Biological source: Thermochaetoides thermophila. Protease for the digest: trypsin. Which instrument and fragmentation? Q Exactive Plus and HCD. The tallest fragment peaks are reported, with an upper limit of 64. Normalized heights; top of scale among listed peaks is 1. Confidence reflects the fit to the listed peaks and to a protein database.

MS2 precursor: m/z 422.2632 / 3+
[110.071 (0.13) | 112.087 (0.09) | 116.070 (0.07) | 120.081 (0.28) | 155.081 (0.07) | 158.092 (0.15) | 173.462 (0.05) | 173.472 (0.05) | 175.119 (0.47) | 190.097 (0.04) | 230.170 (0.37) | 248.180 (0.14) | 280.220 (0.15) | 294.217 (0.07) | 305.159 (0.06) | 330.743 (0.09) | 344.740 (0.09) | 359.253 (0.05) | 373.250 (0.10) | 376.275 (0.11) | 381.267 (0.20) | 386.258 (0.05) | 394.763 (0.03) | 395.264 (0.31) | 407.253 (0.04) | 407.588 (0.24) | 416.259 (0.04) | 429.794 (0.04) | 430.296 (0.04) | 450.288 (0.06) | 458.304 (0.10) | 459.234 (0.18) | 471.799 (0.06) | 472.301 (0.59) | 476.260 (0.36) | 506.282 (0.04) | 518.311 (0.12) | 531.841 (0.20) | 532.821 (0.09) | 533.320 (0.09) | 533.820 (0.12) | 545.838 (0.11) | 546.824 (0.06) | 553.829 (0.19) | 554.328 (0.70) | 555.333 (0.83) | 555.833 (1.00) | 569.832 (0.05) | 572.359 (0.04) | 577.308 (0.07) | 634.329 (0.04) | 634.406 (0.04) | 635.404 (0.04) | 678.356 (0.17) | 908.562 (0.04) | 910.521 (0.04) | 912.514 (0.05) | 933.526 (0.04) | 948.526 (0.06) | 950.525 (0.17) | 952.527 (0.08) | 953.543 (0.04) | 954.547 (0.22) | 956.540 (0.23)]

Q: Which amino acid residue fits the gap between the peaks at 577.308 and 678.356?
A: Here the gap is 101.048, a match for threonine (T) with its residue mass of 101.048.

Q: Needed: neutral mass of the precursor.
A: 1263.768 Da, the result of (m/z minus 1.00728) times 3.

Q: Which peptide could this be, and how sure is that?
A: (+229.16)-K(+229.16)TTPGFR (confidence 99%)

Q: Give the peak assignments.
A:
472.301 → b5++
175.119 → y1
230.170 → intact tag
476.260 → y4
395.264 → b3++
120.081 → imm(F)
459.234 → y4-NH3
678.356 → y6
158.092 → y1-NH3
545.838 → b6++
344.740 → b2++
112.087 → imm(R-NH3)
577.308 → y5
294.217 → b1++
305.159 → y2-NH3
386.258 → b3-H2O++
416.259 → prec-H2O+++

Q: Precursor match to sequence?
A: The deviation from the calculated m/z of 422.2641 is -2.2 ppm.

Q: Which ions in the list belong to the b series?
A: b1, b2, b3, b5 and b6.

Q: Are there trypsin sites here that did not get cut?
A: Uncut after K1; total 1.

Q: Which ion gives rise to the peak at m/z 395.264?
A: Ion: b3++. m/z: 395.264. Corresponds to the first 3 residues (KTT), charge 2+.